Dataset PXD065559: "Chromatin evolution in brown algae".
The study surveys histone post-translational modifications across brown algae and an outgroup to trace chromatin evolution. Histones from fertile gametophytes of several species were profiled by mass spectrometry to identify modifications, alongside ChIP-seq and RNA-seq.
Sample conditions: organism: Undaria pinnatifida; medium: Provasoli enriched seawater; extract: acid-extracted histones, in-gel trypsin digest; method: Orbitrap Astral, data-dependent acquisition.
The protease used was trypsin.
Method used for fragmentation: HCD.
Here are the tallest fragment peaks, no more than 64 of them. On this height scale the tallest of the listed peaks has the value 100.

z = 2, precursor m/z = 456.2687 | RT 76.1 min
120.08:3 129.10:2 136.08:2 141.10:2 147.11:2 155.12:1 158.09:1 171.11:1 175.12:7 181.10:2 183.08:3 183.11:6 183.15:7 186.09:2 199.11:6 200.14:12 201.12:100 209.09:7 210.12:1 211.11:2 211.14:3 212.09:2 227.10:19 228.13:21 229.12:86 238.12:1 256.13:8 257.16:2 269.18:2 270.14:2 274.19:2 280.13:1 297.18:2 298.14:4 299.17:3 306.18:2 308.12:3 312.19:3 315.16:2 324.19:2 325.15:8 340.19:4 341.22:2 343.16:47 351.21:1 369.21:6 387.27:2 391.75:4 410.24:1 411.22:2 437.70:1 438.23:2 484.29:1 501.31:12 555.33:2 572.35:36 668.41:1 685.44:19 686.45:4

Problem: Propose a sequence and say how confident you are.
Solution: [+27.9949]-TPLANLVR, 0.85; alternatively something else, 0.15

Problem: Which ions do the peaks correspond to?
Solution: y1 (175.12), y2 (274.19), y3 (387.27), y4 (501.31), y5 (572.35), y6 (685.44), y7^2+ (391.75), b2 (227.10), b3 (340.19), b4 (411.22), y1-NH3 (158.09), y2-NH3 (257.16), y5-NH3 (555.33), y6-NH3 (668.41), b2-H2O (209.09), a2 (199.11), a3 (312.19), int(LAN) (299.17)

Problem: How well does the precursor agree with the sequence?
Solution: Calculated m/z 456.2691 implies an error of -0.8 ppm.

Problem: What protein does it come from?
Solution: Photosystem I P700 chlorophyll a apoprotein A2 (psaB, A0A0R6MFW0, Undaria pinnatifida), residues 685 to 692 (other genes whose proteins hold it: 2).

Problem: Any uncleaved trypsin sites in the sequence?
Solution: None.

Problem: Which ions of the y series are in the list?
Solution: y1, y2, y3, y4, y5, y6 and y7.